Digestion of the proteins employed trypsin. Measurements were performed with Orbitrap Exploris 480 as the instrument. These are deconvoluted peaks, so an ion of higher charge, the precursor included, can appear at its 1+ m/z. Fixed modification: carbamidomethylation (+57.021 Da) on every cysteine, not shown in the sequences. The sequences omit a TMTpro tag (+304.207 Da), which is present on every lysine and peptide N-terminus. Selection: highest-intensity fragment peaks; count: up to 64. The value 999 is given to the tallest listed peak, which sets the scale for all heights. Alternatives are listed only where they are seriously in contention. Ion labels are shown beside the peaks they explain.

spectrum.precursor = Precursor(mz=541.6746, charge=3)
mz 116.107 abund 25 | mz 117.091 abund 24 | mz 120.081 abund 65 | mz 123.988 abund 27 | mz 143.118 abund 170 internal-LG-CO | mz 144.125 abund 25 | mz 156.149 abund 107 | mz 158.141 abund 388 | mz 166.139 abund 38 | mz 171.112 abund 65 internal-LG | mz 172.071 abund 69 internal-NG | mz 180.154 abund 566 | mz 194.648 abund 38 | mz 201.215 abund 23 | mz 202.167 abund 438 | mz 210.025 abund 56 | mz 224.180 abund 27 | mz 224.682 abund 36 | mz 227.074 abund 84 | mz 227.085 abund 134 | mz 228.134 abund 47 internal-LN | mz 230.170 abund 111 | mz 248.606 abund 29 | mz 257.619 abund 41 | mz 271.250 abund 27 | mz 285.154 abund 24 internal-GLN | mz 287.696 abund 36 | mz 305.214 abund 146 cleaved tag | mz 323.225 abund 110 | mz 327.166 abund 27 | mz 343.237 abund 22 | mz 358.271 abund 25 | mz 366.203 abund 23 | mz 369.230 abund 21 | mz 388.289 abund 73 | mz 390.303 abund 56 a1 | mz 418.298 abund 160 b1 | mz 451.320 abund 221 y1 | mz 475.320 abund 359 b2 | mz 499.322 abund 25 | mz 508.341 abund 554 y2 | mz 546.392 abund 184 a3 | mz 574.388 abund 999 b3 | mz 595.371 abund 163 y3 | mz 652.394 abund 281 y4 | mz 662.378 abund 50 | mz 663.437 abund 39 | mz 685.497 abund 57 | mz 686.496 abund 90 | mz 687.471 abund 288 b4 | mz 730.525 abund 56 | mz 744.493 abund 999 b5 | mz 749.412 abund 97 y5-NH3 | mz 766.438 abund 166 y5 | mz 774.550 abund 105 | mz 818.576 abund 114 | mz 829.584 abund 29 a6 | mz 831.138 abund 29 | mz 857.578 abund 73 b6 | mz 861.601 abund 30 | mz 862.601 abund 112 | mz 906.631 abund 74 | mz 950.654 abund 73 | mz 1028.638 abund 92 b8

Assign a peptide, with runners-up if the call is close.
IGVLGLNGSGK (prob. 99%)